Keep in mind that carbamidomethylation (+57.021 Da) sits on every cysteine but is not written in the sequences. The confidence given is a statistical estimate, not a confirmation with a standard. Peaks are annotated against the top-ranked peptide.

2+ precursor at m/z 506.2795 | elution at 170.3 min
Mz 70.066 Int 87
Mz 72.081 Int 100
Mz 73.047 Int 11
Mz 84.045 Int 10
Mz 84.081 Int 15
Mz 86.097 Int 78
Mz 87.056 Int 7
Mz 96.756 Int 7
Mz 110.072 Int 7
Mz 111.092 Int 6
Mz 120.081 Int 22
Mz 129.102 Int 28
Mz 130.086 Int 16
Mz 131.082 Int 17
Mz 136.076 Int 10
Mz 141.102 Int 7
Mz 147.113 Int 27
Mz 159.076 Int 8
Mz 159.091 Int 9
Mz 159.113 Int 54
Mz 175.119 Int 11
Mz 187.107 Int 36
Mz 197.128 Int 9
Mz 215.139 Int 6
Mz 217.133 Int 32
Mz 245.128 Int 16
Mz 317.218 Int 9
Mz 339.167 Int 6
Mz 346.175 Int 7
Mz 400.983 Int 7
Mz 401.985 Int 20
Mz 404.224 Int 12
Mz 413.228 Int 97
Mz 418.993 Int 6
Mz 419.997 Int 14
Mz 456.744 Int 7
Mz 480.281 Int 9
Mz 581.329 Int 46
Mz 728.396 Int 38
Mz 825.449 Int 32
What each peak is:
147.11  y_1
317.22  y_3
480.28  y_4
581.33  y_5
728.40  y_6
825.45  y_7
413.23  y_7^2+
456.74  y_8^2+
187.11  b_2
129.10  y_1-18
130.09  y_1-17
404.22  y_7-18^2+
159.11  a_2
217.13  PF-28 internal
245.13  PF internal
346.18  PFT internal
70.07  immonium P
72.08  immonium V
84.08  immonium K-17
86.10  immonium L/I
120.08  immonium F
136.08  immonium Y
Matches:
#1 VSPFTYGLK (confident)
Modifications: none
Formula: C49H74N10O13
Monoisotopic mass: 1010.5437 Da
Bonds covered: 7 of 8
Source protein: 60S acidic ribosomal protein P0 (TRIADDRAFT_63360, B3S429)
Position in protein: 180-188
Precursor neutral mass: 1010.544 Da
Residues the ladder does not order: G7-L8

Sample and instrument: The sample originates from Trichoplax sp. H2. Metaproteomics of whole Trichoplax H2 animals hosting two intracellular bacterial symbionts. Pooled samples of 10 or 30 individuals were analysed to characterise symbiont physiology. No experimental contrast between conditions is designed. Sample details: material: whole animals. The protein sample was treated with trypsin for digestion. Fragmentation by HCD; spectra measured on Q Exactive.